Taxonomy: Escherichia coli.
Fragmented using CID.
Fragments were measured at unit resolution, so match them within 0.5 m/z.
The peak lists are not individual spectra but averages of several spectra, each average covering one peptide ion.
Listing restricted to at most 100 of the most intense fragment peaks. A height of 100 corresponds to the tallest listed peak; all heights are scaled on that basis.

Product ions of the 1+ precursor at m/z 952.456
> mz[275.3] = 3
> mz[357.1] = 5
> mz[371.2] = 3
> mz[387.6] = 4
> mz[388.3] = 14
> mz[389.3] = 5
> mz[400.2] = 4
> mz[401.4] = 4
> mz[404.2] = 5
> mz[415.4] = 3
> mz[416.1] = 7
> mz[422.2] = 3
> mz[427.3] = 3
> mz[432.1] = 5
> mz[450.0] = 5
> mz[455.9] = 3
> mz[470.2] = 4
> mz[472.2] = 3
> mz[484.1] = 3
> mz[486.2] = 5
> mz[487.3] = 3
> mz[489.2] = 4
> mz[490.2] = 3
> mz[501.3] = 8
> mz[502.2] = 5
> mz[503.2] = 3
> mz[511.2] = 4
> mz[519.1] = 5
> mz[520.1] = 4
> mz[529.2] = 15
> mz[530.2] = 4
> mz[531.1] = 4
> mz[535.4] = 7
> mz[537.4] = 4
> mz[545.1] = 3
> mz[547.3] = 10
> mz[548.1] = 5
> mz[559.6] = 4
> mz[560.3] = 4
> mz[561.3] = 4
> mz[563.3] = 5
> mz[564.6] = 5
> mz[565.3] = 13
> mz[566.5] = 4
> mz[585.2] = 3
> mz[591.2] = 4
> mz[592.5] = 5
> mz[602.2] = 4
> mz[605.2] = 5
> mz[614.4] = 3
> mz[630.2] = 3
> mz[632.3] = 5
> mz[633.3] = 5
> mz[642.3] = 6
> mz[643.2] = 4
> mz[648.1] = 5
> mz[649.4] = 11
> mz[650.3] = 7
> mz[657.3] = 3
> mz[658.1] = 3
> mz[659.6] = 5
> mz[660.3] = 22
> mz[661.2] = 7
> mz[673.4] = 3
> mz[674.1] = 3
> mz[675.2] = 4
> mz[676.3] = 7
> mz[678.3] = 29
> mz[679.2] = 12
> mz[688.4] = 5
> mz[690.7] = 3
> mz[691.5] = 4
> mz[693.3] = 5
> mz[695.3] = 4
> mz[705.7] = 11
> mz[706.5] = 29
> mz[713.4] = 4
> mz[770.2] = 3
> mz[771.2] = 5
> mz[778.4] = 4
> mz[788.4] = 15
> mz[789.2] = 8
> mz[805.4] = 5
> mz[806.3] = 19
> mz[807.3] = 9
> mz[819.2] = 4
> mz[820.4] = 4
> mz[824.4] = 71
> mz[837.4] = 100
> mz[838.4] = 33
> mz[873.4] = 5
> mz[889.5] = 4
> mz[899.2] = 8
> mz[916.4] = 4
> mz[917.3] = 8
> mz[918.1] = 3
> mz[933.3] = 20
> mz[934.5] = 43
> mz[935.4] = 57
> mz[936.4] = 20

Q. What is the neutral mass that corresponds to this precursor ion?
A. 951.449 Da, from (m/z − 1.00728) × 1.

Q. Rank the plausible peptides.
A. DMGGGFLQK
Est. probability: 99%

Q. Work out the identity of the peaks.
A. 388.3 y3, 389.3 y3 13C, 547.3 b6-18, 565.3 b6, 649.4 y6, 660.3 b7-18, 661.2 b7-18 13C, 678.3 b7, 679.2 b7 13C, 706.5 y7, 788.4 b8-18, 806.3 b8, 807.3 b8 13C, 837.4 y8, 838.4 y8 13C, 934.5 precursor-18, 935.4 precursor-17